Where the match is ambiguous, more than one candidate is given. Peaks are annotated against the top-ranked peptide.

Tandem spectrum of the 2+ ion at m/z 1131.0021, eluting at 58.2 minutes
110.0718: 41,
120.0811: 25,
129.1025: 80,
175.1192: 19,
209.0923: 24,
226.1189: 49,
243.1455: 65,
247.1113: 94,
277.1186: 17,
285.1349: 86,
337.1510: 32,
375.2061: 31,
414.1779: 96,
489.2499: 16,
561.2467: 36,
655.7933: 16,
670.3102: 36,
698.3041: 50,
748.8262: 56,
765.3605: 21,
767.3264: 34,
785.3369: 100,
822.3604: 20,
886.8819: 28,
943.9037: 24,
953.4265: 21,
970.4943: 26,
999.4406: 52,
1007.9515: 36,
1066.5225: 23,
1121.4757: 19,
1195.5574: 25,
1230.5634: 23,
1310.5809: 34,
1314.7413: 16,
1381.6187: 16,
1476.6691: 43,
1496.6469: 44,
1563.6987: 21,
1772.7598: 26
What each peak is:
- y2, 247.1113
- y3, 375.2061
- y4, 489.2499
- y6, 765.3605
- y13, 1476.6691
- y14, 1563.6987
- b2, 285.1349
- b3, 414.1779
- b4, 561.2467
- b5, 698.3041
- b6, 785.3369
- b8, 953.4265
- b10, 1195.5574
- b11, 1310.5809
- b11²⁺, 655.7933
- b12, 1381.6187
- b13, 1496.6469
- b13²⁺, 748.8262
- b14²⁺, 822.3604
- b15, 1772.7598
- b15²⁺, 886.8819
- b16²⁺, 943.9037
- b17²⁺, 1007.9515
- b6-H2O, 767.3264
- b17-NH3²⁺, 999.4406
- a5, 670.3102
- int NK, 243.1455
- int EF, 277.1186
- imm H, 110.0718
- imm F, 120.0811
Proposed sequence: FHEFHSPALEDADFENKPM
Confidence in the match: almost certain, 99%
Other contenders: none found
Elemental formula: C102H141N25O32S
Precursor mass error: +0.1 ppm
Intensity explained: 80%
Bonds covered: 14 of 18
Source protein: EH domain-containing protein 4 (EHD4, Q9H223)
Position in protein: 45-63
Taxon: Homo sapiens
Measured neutral mass: 2259.990 Da
Stretches of unproven order: F1-H2, P7-A8, L9-E10, P18-M19

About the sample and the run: Material from Homo sapiens was analysed. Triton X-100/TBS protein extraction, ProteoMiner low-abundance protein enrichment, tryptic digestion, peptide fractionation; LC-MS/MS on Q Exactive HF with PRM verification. Experimental condition: material: bladder tissue; method: LC-MS/MS, Q Exactive HF. Dissociation method: HCD.